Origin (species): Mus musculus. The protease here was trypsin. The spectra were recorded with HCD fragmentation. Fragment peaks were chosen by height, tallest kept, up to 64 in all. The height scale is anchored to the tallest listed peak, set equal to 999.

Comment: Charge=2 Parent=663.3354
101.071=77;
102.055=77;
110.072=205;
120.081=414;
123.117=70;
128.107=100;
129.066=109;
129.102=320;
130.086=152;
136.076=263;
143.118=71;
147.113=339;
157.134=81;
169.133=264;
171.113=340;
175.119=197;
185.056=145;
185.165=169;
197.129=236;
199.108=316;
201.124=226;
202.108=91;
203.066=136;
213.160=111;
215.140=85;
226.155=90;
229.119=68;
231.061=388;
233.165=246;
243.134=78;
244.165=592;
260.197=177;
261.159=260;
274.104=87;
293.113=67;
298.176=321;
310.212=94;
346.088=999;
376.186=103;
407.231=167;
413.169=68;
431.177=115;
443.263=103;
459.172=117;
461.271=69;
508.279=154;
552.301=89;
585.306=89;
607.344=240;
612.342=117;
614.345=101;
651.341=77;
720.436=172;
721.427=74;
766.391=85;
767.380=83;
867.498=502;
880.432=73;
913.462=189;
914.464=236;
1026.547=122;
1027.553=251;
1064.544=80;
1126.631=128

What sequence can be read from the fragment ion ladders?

Precursor m/z 663.3354 at 2+ works out to 1324.656 Da neutral mass.

The y series goes from the C-terminus, and its starting value is water plus a proton (19.018):
y1 147.113: +128.095 = K
y2 244.165: +97.052 = P
y3 407.231: +163.066 = Y
y4 508.279: +101.048 = T
y5 607.344: +99.065 = V
y6 720.436: +113.092 = L/I
y7 867.498: +147.062 = F
Whole peptide (MH+) minus the last y ion: 458.17 = a stretch that the mass alone does not identify

b series, reading in from the N-terminus, initial value a proton (1.007):
b2 231.061: +230.054 = a gap consistent with D + D
b3 346.088: +115.027 = D
b4 459.172: +113.084 = L/I

Reading, N- to C-terminus: [gap 230.054]DLFLVTYPK (unresolved stretches are given as masses). Each L may be isoleucine.

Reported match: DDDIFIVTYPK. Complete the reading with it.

DD weighs 230.054, for the gap of 230.054.
The whole peptide comes to 1324.655 Da, against 1324.656 measured.

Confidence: very high, 99%
Annotation: {"b3": 346.088, "y2": 244.165, "y7": 867.498, "immonium F": 120.081, "b2": 231.061, "y1": 147.113, "y1-H2O": 129.102, "immonium Y": 136.076, "y5": 607.344, "y6": 720.436, "y3": 407.231, "y4": 508.279, "y1-NH3": 130.086, "a2": 203.066, "b4": 459.172, "a4": 431.177, "internal DIF": 376.186, "y2-H2O": 226.155}